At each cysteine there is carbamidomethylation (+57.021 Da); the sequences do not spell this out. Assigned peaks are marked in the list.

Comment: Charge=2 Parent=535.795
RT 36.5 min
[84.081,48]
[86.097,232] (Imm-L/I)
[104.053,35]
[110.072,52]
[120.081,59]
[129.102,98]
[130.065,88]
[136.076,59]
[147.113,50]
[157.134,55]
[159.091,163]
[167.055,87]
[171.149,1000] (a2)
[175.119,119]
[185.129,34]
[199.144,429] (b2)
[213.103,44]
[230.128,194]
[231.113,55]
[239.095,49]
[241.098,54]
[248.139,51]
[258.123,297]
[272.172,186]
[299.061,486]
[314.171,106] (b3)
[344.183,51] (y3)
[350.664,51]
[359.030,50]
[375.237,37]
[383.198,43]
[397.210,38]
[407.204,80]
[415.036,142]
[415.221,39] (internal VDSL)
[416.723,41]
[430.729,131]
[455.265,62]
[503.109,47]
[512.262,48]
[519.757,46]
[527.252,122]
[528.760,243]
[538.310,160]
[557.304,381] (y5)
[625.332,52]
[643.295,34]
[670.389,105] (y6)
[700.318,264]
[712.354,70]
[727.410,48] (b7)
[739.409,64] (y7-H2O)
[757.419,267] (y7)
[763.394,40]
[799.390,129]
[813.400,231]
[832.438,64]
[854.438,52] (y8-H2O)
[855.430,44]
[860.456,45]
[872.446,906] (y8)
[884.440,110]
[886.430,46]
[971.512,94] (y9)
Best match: VVDSLGRPID
Est. probability: 99%
Formula: C46H79N13O16 | Theoretical neutral mass: 1069.5768 Da | Matched intensity: 44% | Observed mass: 1069.575 Da | Order taken from the database: G6-R7, P8-D10

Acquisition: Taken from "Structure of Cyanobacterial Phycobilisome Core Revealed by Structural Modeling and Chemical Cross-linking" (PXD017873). Sample: Synechocystis sp. PCC 6803 substr. GT-S. Conditions of this sample: treatment: BS3 chemical cross-linking. Enzyme: trypsin. Measurements were performed with Q Exactive HF as the instrument.